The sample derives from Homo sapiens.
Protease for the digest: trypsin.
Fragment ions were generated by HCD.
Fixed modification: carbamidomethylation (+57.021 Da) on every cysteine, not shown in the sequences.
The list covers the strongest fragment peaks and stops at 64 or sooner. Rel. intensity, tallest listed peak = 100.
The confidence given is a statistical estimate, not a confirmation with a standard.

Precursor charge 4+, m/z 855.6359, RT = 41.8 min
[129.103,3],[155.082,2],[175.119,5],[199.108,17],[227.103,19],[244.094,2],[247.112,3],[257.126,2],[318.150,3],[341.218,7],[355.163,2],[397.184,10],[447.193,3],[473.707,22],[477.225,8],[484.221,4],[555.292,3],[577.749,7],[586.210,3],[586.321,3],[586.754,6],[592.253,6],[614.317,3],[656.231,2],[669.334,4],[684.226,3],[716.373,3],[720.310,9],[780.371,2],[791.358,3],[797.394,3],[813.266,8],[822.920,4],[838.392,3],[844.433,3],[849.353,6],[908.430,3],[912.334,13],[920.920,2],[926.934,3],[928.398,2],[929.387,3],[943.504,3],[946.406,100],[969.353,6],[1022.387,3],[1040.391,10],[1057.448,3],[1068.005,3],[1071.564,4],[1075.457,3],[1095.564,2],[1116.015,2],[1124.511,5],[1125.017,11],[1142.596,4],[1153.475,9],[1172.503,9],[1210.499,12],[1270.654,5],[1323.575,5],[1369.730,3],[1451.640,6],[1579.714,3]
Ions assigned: [(155.082, "internal PG"), (175.119, "y1"), (199.108, "internal PE-CO"), (227.103, "internal PE"), (244.094, "internal QD"), (257.126, "internal QQ"), (341.218, "internal VGAL"), (355.163, "internal PEQ"), (397.184, "internal PGAGN"), (473.707, "y8++"), (477.225, "y4"), (577.749, "y10-H2O++"), (586.754, "y10++"), (592.253, "y5"), (656.231, "a6"), (684.226, "b6"), (720.310, "y6"), (813.266, "b7"), (849.353, "y7"), (912.334, "b8"), (920.920, "y18++"), (928.398, "y8-H2O"), (929.387, "y8-NH3"), (946.406, "y8"), (969.353, "b9"), (1022.387, "b10-H2O"), (1040.391, "b10"), (1057.448, "y9-H2O"), (1075.457, "y9"), (1116.015, "b23-NH3++"), (1124.511, "b23++"), (1125.017, "y22-H2O++"), (1153.475, "b11"), (1172.503, "y10"), (1210.499, "b12"), (1323.575, "b13"), (1451.640, "b14"), (1579.714, "b15")]
Proposed peptide: SDDNDHEVGALGLQQGKSPGAGNPEPEQDCAAR
Confidence in the match: 0.99
PTMs: only the fixed ones; Calculated monoisotopic mass: 3418.5080 Da; Mass error: +1.9 ppm; Bond coverage: 18 of 32; Protein: Myosin light chain kinase 3 (MYLK3, Q32MK0); Position in protein: 433-465; Precursor neutral mass: 3418.514 Da; Residues the ladder does not order: S1-H6, G16-N23, C30-A32